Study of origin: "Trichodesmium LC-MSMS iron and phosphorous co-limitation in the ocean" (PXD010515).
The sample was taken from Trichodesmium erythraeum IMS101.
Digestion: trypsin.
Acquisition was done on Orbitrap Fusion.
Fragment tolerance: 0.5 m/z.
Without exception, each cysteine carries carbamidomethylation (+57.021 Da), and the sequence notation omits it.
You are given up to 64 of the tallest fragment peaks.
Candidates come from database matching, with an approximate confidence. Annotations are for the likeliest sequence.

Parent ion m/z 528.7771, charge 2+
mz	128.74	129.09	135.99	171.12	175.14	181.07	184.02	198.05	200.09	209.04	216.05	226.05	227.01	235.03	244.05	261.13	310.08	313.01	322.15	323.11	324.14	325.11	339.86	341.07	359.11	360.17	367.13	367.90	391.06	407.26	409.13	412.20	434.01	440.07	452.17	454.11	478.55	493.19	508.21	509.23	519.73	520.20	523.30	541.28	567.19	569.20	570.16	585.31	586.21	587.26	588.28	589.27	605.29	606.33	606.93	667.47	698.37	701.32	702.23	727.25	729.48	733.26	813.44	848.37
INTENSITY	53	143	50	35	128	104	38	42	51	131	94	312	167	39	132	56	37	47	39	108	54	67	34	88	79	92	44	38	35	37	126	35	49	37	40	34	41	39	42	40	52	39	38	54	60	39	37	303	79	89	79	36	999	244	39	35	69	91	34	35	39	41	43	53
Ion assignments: 175.14 (y(1)); 322.15 (y(2)); 409.13 (y(3)); 508.21 (y(4)); 605.29 (y(5)); 848.37 (y(7)); 209.04 (b(2)); 452.17 (b(4)); 587.26 (y(5)-H2O); 181.07 (a(2)); 606.33 (y(5)+i)
Proposed peptides:
1. [Gln->pyro-Glu]-QPDKPVSFR (very high, 99%)
Modifications: cyclisation to pyroglutamate on the N-terminus
Formula: C48H73N13O14
Theoretical neutral mass: 1055.5400 Da
Mass error: -0.3 ppm
Protein: Beta-ketoacyl synthase (Tery_3819, Q10Y11)
Position in protein: 2169-2177
Taxon: Trichodesmium erythraeum
Neutral mass: 1055.540 Da